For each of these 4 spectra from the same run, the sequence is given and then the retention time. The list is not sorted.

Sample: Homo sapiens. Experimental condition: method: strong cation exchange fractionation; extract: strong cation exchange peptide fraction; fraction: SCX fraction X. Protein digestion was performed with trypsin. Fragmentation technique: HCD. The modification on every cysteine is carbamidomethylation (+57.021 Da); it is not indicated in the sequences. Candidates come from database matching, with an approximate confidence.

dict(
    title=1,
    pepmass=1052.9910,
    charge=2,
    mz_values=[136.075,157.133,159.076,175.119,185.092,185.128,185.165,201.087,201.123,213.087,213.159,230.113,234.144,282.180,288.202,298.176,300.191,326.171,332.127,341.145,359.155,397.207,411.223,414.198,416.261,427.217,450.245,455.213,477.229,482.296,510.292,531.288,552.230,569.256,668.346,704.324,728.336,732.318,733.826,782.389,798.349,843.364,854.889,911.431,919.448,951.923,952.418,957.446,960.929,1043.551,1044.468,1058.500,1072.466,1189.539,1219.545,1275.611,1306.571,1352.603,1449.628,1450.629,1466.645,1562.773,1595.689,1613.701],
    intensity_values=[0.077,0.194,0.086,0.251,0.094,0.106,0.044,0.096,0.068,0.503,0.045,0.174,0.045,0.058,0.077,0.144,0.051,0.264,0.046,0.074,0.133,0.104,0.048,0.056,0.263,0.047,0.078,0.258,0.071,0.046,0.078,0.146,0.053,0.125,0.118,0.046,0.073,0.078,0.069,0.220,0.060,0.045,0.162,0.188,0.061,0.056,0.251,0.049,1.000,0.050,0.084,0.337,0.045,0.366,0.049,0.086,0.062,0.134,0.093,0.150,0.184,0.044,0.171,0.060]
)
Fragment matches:
175.12 y1 +R
288.20 y2 +L
416.26 y3 +Q
531.29 y4 +D
668.35 y5 +H
782.39 y6 +N
911.43 y7 +E
1058.50 y8 +F
1189.54 y9 +M
1352.60 y10 +Y
1466.65 y11 +N
733.83 y11^2
1595.69 y12 +E
798.35 y12^2
854.89 y13^2 +I
960.93 y15^2 +PD
185.13 b2 +AL
282.18 b3 +P
397.21 b4 +D
510.29 b5 +I
1449.63 y11-NH3
951.92 y15-H2O^2
952.42 y15-NH3^2
1306.57 b11-NH3
157.13 a2
482.30 a5
1044.47 prec-NH3^2
185.09 internal PD-CO
213.09 internal PD
326.17 internal LPD
455.21 internal PDIE
569.26 internal PDIEN
732.32 internal PDIENY
136.08 immonium Y
1450.63 y11-NH3 isotope
Peptide: ALPDIENYMFENHDQLR
Confidence: secure
Eluted at 111.6 min

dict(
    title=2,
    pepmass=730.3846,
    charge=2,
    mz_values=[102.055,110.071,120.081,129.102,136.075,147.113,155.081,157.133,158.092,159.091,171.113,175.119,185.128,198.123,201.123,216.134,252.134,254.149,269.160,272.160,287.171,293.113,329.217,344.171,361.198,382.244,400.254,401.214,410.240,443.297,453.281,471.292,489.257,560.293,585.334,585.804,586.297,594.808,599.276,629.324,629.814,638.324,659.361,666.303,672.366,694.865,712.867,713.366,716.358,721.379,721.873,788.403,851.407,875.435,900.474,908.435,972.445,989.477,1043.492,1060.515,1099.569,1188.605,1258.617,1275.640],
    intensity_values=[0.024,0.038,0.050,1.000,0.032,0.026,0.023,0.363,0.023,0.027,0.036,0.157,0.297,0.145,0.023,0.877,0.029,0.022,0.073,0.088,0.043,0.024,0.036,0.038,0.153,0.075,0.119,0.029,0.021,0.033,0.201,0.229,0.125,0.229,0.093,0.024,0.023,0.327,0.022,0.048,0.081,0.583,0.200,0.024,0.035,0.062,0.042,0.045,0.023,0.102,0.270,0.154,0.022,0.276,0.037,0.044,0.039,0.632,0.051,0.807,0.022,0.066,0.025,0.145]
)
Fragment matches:
175.12 y1 +R
361.20 y2 +W
489.26 y3 +Q
560.29 y4 +A
659.36 y5 +V
788.40 y6 +E
875.44 y7 +S
989.48 y8 +N
1060.52 y9 +A
1188.61 y10 +K
594.81 y10^2
1275.64 y11 +S
638.32 y11^2
694.87 y12^2 +L
185.13 b2 +AL
272.16 b3 +S
400.25 b4 +K
471.29 b5 +A
585.33 b6 +N
672.37 b7 +S
900.47 b9 +EV
1099.57 b11 +AQ
158.09 y1-NH3
344.17 y2-NH3
972.45 y8-NH3
1043.49 y9-NH3
585.80 y10-H2O^2
586.30 y10-NH3^2
1258.62 y11-NH3
629.32 y11-H2O^2
629.81 y11-NH3^2
254.15 b3-H2O
382.24 b4-H2O
453.28 b5-H2O
157.13 a2
443.30 a5
721.38 prec-H2O^2
721.87 prec-NH3^2
171.11 internal VA
198.12 internal SK-H2O
201.12 internal LS
216.13 internal SK
269.16 internal SKA-H2O
287.17 internal SKA
329.22 internal LSK
401.21 internal SKAN
102.06 immonium E
159.09 immonium W
Peptide: ALSKANSEVAQWR
Confidence: secure
Eluted at 33.4 min

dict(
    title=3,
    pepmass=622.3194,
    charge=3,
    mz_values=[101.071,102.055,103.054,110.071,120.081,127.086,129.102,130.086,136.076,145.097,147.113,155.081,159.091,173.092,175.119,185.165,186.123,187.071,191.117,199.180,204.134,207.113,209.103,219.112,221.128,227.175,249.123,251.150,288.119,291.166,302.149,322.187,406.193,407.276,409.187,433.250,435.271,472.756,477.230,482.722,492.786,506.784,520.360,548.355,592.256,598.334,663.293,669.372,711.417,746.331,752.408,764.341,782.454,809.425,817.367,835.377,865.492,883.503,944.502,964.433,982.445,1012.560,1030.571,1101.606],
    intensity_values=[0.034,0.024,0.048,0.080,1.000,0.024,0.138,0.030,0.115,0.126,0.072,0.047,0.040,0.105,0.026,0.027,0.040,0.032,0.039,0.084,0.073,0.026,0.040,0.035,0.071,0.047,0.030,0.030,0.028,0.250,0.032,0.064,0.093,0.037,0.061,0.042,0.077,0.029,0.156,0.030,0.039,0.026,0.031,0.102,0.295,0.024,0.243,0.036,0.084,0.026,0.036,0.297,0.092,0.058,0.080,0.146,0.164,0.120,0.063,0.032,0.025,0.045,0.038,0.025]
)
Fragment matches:
147.11 y1 +K
204.13 y2 +G
291.17 y3 +S
406.19 y4 +D
477.23 y5 +A
592.26 y6 +D
663.29 y7 +A
764.34 y8 +T
835.38 y9 +A
982.45 y10 +F
227.18 b2 +LL
435.27 b4 +AH
548.36 b5 +L
711.42 b6 +Y
782.45 b7 +A
883.50 b8 +T
1030.57 b9 +F
1101.61 b10 +A
129.10 y1-H2O
130.09 y1-NH3
186.12 y2-H2O
288.12 y6-NH3^2
746.33 y8-H2O
817.37 y9-H2O
409.19 y9-H2O^2
964.43 y10-H2O
482.72 y10-H2O^2
865.49 b8-H2O
433.25 b8-H2O^2
1012.56 b9-H2O
506.78 b9-H2O^2
199.18 a2
407.28 a4
520.36 a5
145.10 internal AT-CO
155.08 internal AT-H2O
173.09 internal AT
187.07 internal AD
191.12 internal FA-CO
209.10 internal AH
219.11 internal FA
221.13 internal TF-CO
249.12 internal TF
251.15 internal HL
322.19 internal LAH
110.07 immonium H
120.08 immonium F
136.08 immonium Y
Peptide: LLAHLYATFATADADSGK
Confidence: secure
Eluted at 88.7 min

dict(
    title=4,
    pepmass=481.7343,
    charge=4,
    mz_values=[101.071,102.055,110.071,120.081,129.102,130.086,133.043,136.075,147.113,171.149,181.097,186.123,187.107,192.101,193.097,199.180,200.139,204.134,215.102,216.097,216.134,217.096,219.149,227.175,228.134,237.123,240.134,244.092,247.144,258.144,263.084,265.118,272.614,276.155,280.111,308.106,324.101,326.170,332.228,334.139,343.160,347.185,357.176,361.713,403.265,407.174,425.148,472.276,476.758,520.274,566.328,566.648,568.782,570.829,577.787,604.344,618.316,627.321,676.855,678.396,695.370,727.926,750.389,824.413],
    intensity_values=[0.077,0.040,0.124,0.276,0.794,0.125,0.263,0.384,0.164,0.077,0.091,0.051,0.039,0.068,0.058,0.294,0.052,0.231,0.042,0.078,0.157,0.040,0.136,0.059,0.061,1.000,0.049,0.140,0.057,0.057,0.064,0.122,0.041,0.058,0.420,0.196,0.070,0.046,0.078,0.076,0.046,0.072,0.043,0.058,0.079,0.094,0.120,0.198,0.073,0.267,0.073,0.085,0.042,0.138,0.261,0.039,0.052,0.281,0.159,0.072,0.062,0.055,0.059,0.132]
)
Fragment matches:
147.11 y1 +K
204.13 y2 +G
332.23 y3 +K
403.27 y4 +A
566.33 y5 +Y
695.37 y6 +E
824.41 y7 +E
476.76 y8^2 +K
520.27 y9^2 +S
347.19 y9^3
577.79 y10^2 +D
627.32 y11^2 +V
676.86 y12^2 +V
750.39 y13^2 +F
265.12 b2 +TY
425.15 b3 +C
129.10 y1-H2O
130.09 y1-NH3
186.12 y2-H2O
187.11 y2-NH3
568.78 y10-H2O^2
618.32 y11-H2O^2
237.12 a2
200.14 internal AK
215.10 internal VD
216.13 internal SK
219.15 internal FV-CO
240.13 internal KE-H2O
247.14 internal FV
258.14 internal KE
280.11 internal CF-CO
308.11 internal CF
324.10 internal YC
407.17 internal CFV
102.06 immonium E
120.08 immonium F
133.04 immonium C(cam)
136.08 immonium Y
Peptide: TYCFVVDSKEEYAKGK
Confidence: secure
Eluted at 40.8 min